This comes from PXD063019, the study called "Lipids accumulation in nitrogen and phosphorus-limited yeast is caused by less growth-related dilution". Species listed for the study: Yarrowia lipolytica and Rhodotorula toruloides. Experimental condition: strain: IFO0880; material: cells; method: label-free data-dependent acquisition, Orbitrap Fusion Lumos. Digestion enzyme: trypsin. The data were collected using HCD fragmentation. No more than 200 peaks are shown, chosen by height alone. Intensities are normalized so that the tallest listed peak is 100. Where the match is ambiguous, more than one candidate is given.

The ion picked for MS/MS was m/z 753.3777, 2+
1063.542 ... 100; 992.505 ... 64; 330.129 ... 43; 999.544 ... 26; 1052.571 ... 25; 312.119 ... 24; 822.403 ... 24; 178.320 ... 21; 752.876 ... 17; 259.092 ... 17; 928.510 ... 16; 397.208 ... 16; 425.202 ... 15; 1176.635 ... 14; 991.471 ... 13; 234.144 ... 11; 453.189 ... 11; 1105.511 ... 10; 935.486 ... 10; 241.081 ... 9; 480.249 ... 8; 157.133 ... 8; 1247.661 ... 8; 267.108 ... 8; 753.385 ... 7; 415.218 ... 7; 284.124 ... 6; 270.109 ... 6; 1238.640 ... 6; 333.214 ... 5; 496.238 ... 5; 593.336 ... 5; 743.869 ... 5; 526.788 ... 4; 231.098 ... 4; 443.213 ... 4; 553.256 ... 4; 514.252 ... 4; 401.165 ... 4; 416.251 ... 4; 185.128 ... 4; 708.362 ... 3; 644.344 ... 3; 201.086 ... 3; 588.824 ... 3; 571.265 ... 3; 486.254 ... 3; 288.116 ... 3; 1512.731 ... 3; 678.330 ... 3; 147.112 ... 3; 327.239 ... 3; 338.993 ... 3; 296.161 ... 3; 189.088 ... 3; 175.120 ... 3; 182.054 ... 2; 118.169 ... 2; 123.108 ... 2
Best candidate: EEAIAGLNDIM[+15.9949]VSK
Estimated probability: 99%
Mods: oxidation on M11
Molecular formula: C63H108N16O24S
Calculated mass: 1504.7443 Da
Precursor error: -2.3 ppm
Matched intensity: 70%
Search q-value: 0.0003
Neutral mass: 1504.741 Da
Marked peaks: 147.112 -> y1, 234.144 -> y2, 333.214 -> y3, 480.249 -> y4, 593.336 -> y5, 708.362 -> y6, 822.403 -> y7, 935.486 -> y8, 992.505 -> y9, 1063.542 -> y10, 1176.635 -> y11, 588.824 -> y11++, 1247.661 -> y12, 259.092 -> b2, 330.129 -> b3, 443.213 -> b4, 514.252 -> b5, 571.265 -> b6, 416.251 -> y4-CH4SO, 928.510 -> y9-CH4SO, 999.544 -> y10-CH4SO, 241.081 -> b2-H2O, 312.119 -> b3-H2O, 425.202 -> b4-H2O, 496.238 -> b5-H2O, 553.256 -> b6-H2O, 231.098 -> a2, 415.218 -> a4, 486.254 -> a5, 157.133 -> internal-AI-CO, 185.128 -> internal-AI, 201.086 -> internal-EA